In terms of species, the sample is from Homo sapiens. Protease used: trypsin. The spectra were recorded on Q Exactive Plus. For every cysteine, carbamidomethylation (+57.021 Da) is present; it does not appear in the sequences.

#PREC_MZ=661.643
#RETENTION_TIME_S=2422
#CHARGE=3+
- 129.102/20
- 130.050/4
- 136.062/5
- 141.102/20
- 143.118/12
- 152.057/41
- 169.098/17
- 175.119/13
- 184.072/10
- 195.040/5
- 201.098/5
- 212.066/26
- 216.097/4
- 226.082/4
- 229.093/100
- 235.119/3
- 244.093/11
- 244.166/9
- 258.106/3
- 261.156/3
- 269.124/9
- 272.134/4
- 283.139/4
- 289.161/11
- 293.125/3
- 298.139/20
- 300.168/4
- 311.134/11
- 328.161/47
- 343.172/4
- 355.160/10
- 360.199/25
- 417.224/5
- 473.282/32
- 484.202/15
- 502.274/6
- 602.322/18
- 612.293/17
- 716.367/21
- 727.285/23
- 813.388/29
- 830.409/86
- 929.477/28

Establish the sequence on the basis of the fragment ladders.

The neutral mass calculated from the precursor m/z 661.643 and charge 3+ is 1981.907 Da.

y-ion series, C-terminus onward, starting at 19.018 (water plus a proton):
y1 175.119: +156.101 = R
y2 289.161: +114.042 = N
y3 360.199: +71.038 = A
y4 473.282: +113.083 = L/I
y5 602.322: +129.040 = E
y6 716.367: +114.045 = N
y7 830.409: +114.042 = N
y8 929.477: +99.068 = V
The last y ion falls 1053.44 short of MH+, which corresponds to a gap (residues unknown)

b ladder as read from the N-terminus, with a proton (1.007) as the base:
b2 229.093: +228.086 = a gap, perhaps M + P, or N + N
b3 328.161: +99.068 = V

Joining the ladders at b 328.161 and y 929.477: 726.28 = a gap (residues unknown)

Partial sequence: [gap 228.086]V[gap 726.28]VNNELANR. Mass does not tell L from I, so L stands for either.

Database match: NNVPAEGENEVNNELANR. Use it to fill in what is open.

NN accounts for the 228.086 gap (calc. 228.086).
PAEGENE accounts for the 726.28 gap (calc. 726.282).
Calculated mass 1981.909 Da; observed 1981.907 Da.

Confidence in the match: 0.99
What each peak is: 229.093 is b2, 830.409 is y7, 328.161 is b3, 473.282 is y4, 813.388 is y7-NH3, 929.477 is y8, 212.066 is b2-NH3, 360.199 is y3, 716.367 is y6, 298.139 is PAE internal, 141.102 is PA-CO internal, 602.322 is y5, 169.098 is PA internal, 484.202 is PAEGE internal, 175.119 is y1, 311.134 is b3-NH3, 244.093 is EN internal, 289.161 is y2, 355.160 is PAEG internal, 201.098 is a2, 226.082 is EN-H2O internal, 272.134 is y2-NH3, 216.097 is EN-CO internal, 300.168 is a3, 343.172 is y3-NH3, 258.106 is AEG internal